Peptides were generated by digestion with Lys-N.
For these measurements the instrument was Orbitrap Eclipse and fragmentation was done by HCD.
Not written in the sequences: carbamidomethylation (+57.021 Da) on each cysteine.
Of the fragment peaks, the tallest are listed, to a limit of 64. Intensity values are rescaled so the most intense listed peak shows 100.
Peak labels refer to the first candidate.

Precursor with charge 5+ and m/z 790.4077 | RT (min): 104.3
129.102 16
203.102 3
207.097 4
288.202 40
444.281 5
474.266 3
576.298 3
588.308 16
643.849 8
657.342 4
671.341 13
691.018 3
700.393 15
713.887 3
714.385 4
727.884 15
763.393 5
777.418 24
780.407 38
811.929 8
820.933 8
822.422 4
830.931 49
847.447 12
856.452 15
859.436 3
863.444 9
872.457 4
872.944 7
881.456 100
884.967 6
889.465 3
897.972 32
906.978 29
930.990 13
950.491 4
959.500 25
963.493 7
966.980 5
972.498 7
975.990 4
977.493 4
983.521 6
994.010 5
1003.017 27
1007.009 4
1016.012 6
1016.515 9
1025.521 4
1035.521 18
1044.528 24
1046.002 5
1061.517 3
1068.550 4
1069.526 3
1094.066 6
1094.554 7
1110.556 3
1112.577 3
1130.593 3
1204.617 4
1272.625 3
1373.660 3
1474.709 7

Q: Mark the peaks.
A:
m/z 288.202: y2
m/z 474.266: y4
m/z 588.308: y5
m/z 983.521: y9
m/z 1130.593: y10
m/z 643.849: y11++
m/z 700.393: y12++
m/z 780.407: y13++
m/z 830.931: y14++
m/z 881.456: y15++
m/z 930.990: y16++
m/z 959.500: y17++
m/z 1003.017: y18++
m/z 444.281: b4
m/z 977.493: b9
m/z 1204.617: b11
m/z 671.341: b12++
m/z 727.884: b13++
m/z 777.418: b14++
m/z 820.933: b15++
m/z 856.452: b16++
m/z 906.978: b17++
m/z 972.498: b18++
m/z 1016.012: b19++
m/z 1044.528: b20++
m/z 1094.066: b21++
m/z 763.393: b22+++
m/z 1112.577: y10-H2O
m/z 822.422: y14-NH3++
m/z 872.457: y15-H2O++
m/z 872.944: y15-NH3++
m/z 950.491: y17-H2O++
m/z 994.010: y18-H2O++
m/z 1110.556: y20-NH3++
m/z 811.929: b15-H2O++
m/z 847.447: b16-H2O++
m/z 897.972: b17-H2O++
m/z 963.493: b18-H2O++
m/z 1007.009: b19-H2O++
m/z 1035.521: b20-H2O++
m/z 203.102: internal-TT
m/z 1016.515: b19++ isotope

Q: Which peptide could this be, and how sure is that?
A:
1) KLTTPTYGDLNHLVSATMSGVTTCLRFPGQLNADLR (99%)